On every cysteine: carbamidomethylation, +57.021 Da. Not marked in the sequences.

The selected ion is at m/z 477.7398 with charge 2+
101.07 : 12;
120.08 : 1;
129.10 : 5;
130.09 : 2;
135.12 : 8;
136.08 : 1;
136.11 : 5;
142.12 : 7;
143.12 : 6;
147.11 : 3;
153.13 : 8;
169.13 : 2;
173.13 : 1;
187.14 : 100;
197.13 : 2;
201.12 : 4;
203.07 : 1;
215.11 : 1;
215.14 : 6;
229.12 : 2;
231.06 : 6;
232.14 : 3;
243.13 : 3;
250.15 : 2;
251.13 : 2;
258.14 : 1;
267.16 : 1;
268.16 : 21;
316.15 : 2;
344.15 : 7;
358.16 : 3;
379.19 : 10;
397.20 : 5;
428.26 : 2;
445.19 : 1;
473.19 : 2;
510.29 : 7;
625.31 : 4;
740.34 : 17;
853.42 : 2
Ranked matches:
- TIDDLEDK(+6) | high
Chemical formula: C33[13C]6H65N9O18
Theoretical neutral mass: 953.4649 Da
Precursor mass error: +0.2 ppm
Explained intensity: 81%
Backbone bonds with an ion: 7 of 7
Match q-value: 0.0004
Observed mass: 953.465 Da
Labelled peaks: 135.12: y1-H2O, 136.11: y1-NH3, 153.13: y1, 187.14: a2, 197.13: b2-H2O, 201.12: ID-CO internal, 203.07: DD-CO internal, 215.14: b2, 229.12: ID internal, 231.06: DD internal, 243.13: LE internal, 250.15: y2-H2O, 251.13: y2-NH3, 268.16: y2, 344.15: IDD internal, 358.16: DLE internal, 379.19: y3-H2O, 397.20: y3, 445.19: b4, 473.19: DDLE internal, 510.29: y4, 625.31: y5, 740.34: y6, 853.42: y7

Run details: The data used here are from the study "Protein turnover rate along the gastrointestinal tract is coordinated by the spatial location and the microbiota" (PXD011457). Organism(s): Mus musculus. Digest: trypsin. Fragmentation: HCD.